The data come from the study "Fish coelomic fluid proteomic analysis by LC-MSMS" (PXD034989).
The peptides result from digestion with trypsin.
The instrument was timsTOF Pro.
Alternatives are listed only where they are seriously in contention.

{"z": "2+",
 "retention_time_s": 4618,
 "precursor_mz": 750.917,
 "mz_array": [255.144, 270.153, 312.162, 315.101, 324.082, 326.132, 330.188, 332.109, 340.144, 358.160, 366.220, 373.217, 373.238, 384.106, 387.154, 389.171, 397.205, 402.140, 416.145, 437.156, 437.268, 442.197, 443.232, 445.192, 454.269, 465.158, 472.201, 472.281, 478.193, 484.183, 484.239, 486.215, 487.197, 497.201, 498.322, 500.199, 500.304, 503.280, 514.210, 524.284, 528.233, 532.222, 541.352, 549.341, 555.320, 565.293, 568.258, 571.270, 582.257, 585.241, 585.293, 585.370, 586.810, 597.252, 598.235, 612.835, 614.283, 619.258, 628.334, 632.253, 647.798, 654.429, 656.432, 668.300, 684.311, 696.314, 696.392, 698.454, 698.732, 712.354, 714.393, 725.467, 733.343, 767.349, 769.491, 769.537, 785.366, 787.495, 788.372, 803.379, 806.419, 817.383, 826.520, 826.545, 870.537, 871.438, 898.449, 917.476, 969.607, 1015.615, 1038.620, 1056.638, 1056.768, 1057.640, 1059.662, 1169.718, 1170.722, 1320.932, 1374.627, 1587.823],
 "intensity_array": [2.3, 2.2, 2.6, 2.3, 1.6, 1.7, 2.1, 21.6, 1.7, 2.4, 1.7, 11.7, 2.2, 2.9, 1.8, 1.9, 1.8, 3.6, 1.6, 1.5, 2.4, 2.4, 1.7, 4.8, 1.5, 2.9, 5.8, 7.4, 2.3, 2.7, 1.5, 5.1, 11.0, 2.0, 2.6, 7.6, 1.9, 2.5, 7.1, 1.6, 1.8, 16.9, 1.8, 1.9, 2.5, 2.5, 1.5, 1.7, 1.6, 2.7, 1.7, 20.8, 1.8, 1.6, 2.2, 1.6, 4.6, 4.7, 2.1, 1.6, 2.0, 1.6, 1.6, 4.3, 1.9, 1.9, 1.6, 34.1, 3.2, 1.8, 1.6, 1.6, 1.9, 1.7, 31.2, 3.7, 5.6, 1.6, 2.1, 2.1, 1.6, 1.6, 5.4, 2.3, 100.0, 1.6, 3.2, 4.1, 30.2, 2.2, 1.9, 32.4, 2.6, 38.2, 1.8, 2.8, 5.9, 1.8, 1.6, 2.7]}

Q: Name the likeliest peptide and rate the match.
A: SDELSVTALIVTPR 99%

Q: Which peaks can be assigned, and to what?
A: 870.54 -> y8 | 1057.64 -> y10 13C | 698.45 -> y6 | 1056.64 -> y10 | 769.49 -> y7 | 969.61 -> y9 | 332.11 -> b3 | 585.37 -> y5 | 532.22 -> b5 | 373.22 -> y3 | 514.21 -> b5-H2O | 785.37 -> b8-H2O | 445.19 -> b4 | 898.45 -> b9-H2O | 1169.72 -> y11 | 358.16 -> int. DEL | 255.14 -> y2-NH3 | 803.38 -> b8 | 1038.62 -> y10-H2O